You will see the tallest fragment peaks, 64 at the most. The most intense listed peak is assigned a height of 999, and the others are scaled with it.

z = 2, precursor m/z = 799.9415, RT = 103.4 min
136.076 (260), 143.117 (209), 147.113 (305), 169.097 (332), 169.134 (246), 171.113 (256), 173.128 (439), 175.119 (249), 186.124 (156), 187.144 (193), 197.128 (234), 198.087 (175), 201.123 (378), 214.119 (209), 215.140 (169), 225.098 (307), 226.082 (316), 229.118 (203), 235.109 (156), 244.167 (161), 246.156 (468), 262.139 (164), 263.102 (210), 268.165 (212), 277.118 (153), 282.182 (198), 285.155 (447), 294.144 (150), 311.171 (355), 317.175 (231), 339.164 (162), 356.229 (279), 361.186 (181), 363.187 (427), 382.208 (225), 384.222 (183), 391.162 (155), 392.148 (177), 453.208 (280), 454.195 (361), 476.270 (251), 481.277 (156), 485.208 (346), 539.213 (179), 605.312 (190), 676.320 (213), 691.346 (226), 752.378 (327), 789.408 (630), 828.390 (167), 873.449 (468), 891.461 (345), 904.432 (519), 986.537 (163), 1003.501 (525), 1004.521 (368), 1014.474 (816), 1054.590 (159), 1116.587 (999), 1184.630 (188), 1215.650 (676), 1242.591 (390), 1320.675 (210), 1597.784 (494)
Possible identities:
1) GLGGVVLVDLSLDDAR - 99%
Chemical formula: C69H119N19O24
Calculated monoisotopic mass: 1597.8675 Da
Error: +0.6 ppm
From protein: GH18 domain-containing protein (g.25228, A0A1B6GPN3)
Location: 84-99
Observed mass: 1597.868 Da
Fragment assignments: 143.117 a2; 171.113 b2; 175.119 y1; 214.119 GGV internal; 246.156 y2; 285.155 b4; 356.229 a5; 361.186 y3; 384.222 b5; 676.320 y6; 789.408 y7; 904.432 y8; 1003.501 y9; 1116.587 y10; 1215.650 y11

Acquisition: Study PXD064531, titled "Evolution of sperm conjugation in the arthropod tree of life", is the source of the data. Conditions of this sample: organism: Cuerna striata; material: spermatostyles (pooled from several males); extract: SDS-PAGE gel slice, in-gel tryptic digest; fraction: gel slice 4. Proteolysis was carried out with trypsin. Note that the instrument was Orbitrap Fusion Lumos.